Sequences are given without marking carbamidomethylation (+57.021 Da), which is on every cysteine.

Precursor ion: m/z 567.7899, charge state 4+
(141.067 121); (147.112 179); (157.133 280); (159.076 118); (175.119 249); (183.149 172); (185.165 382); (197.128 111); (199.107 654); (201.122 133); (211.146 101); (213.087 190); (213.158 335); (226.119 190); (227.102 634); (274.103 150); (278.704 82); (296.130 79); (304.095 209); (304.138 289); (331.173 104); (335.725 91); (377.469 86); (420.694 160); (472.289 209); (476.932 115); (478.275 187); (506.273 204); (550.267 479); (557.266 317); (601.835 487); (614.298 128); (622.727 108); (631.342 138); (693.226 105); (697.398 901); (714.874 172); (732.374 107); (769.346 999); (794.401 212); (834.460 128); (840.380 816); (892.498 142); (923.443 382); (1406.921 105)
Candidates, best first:
- SSRPEPDAPEPLSAHPQPLSR [90%]
Precursor error: +0.5 ppm
Bond coverage: 9 of 20
Protein's organism: Bos taurus
Measured neutral mass: 2267.130 Da
Peaks accounted for:
b7	769.346
y6	697.398
b8	840.380
int. PE-CO	199.107
int. PE	227.102
y11++	601.835
b5	557.266
y1	175.119
y4	472.289
int. PLSAH	506.273
int. PQ	226.119
int. PD	213.087
int. PL-CO	183.149
y13++	714.874
b8++	420.694
int. LS	201.122
y7	834.460
int. SA-H2O	141.067
int. SA	159.076
y13+++	476.932
b3	331.173
int. PL	211.146

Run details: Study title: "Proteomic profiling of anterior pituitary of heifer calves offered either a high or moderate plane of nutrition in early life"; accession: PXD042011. Organism(s): Bos taurus. Experimental condition: material: anterior pituitary; treatment: high plane of nutrition; time: 21 weeks of age. The proteins had been digested by trypsin. The measurements used Q Exactive HF as the mass spectrometer and HCD for fragmentation.